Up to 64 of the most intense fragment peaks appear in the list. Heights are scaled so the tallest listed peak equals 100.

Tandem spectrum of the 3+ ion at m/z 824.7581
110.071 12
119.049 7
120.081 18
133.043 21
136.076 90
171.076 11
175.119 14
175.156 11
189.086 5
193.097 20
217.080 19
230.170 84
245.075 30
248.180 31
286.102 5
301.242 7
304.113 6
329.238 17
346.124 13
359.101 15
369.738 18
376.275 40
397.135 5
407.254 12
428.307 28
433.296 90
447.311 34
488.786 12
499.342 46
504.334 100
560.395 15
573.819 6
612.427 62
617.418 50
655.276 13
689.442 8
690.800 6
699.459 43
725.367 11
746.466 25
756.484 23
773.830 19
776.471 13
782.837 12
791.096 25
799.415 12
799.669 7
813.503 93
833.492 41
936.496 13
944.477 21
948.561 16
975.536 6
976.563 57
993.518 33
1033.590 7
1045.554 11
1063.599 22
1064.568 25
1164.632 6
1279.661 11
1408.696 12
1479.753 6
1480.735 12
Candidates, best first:
1. (+229.16)-VVALSGGYSTDEAC(+57.02)SE(+57.02)LAK(+229.16) (confidence 0.60)
Measured neutral mass: 2471.252 Da
Annotated peaks:
110.071 12 unknown
119.049 7 unknown
120.081 18 unknown
133.043 21 immonium C(cam)
136.076 90 immonium Y
171.076 11 int ST-H2O
175.119 14 unknown
175.156 11 unknown
189.086 5 int ST
193.097 20 unknown
217.080 19 int TD
230.170 84 cleaved tag
245.075 30 int DE
248.180 31 unknown
286.102 5 int STD-H2O
301.242 7 a1
304.113 6 int STD
329.238 17 b1
346.124 13 int TDE
359.101 15 unknown
369.738 18 unknown
376.275 40 y1
397.135 5 unknown
407.254 12 unknown
428.307 28 b2
433.296 90 unknown
447.311 34 y2
488.786 12 unknown
499.342 46 b3
504.334 100 unknown
560.395 15 y3
573.819 6 unknown
612.427 62 b4
617.418 50 unknown
655.276 13 unknown
689.442 8 unknown
690.800 6 unknown
699.459 43 b5
725.367 11 unknown
746.466 25 y4
756.484 23 b6
773.830 19 unknown
776.471 13 unknown
782.837 12 unknown
791.096 25 unknown
799.415 12 unknown
799.669 7 unknown
813.503 93 b7
833.492 41 y5
936.496 13 unknown
944.477 21 unknown
948.561 16 unknown
975.536 6 unknown
976.563 57 b8
993.518 33 y6
1033.590 7 unknown
1045.554 11 unknown
1063.599 22 b9
1064.568 25 y7
1164.632 6 b10
1279.661 11 b11
1408.696 12 b12
1479.753 6 b13
1480.735 12 unknown

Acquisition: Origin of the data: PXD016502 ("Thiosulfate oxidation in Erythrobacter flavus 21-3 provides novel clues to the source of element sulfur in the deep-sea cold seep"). The material is from Qipengyuania flava. Conditions of this sample: strain: 21-3; genome: CP032228; material: cells; genotype: wild type; medium: 2216E marine broth in artificial seawater. The protease used was trypsin. Fragment spectra were generated by HCD and measured on Q Exactive Plus.